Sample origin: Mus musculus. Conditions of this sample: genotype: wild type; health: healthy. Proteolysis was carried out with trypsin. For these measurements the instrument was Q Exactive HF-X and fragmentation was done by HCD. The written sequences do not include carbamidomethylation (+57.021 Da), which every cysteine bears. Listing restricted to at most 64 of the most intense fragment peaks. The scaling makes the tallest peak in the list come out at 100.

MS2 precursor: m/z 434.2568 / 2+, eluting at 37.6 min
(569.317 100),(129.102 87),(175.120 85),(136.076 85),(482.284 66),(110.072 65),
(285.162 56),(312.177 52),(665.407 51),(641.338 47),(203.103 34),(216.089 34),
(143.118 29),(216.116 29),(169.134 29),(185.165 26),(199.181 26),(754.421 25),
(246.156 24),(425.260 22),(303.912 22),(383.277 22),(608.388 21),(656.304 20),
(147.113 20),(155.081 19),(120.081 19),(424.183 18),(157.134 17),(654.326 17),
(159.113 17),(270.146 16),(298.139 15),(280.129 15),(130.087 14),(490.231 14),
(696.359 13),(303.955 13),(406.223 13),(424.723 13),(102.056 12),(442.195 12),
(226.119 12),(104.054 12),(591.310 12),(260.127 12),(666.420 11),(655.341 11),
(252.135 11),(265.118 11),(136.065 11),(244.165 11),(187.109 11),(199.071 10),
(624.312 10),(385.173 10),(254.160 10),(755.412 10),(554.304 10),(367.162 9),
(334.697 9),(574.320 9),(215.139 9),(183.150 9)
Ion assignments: 203.103 is y_2+, 260.127 is y_3+, 641.338 is y_6+, 754.421 is y_7+, 383.277 is b_3+, 608.388 is b_5+, 665.407 is b_6+, 624.312 is y_6-NH3+, 199.181 is a_2+
Leading candidate: LLRPQGPS
Chance of being right: 99%
Precursor mass error: +1.9 ppm | Intensity explained: 16% | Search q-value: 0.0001 | From protein: Intermembrane lipid transfer protein VPS13C (Vps13c, Q8BX70) | Location: 3741-3748 | Measured neutral mass: 866.499 Da